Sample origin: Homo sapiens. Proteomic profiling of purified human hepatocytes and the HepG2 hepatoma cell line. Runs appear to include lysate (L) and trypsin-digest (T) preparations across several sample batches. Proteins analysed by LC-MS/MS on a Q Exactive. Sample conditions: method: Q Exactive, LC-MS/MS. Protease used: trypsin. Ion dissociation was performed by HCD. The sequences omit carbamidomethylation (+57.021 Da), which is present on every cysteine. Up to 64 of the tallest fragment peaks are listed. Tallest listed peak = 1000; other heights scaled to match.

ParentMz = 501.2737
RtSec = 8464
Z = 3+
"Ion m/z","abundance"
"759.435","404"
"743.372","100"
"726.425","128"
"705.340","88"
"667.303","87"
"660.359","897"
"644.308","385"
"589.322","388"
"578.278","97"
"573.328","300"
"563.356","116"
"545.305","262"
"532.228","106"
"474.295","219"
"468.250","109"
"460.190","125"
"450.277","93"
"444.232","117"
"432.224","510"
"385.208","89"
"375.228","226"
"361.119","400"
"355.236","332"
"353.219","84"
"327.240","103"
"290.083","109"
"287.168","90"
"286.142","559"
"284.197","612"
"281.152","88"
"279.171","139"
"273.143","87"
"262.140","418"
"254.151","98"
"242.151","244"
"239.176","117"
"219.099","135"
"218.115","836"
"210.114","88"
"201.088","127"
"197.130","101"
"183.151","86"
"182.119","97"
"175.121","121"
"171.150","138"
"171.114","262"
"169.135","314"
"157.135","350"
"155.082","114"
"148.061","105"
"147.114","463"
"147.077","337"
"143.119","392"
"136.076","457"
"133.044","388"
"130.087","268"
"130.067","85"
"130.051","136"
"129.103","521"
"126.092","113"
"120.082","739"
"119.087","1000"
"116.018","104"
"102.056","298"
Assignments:
- 147.114: y1
- 262.140: y2
- 375.228: y3
- 474.295: y4
- 589.322: y5
- 660.359: y6
- 759.435: y7
- 284.197: b2
- 444.232: b3
- 644.308: b5
- 743.372: b6
- 129.103: y1-H2O
- 130.087: y1-NH3
- 286.142: internal-VAD
- 361.119: internal-CEA
- 385.208: internal-VVAD
- 460.190: internal-CEAV
- 102.056: imm(E)
- 133.044: imm(C(cam))
Top candidate: [+42.0106]-LKCEAVVADVLDK - firm
Formula: C65H112N16O22S; Theoretical neutral mass: 1500.7858 Da; Explained intensity: 42%; Bond coverage: 10 of 12; Protein: Peroxisomal multifunctional enzyme type 2 (HSD17B4, P51659); Protein positions: 423-435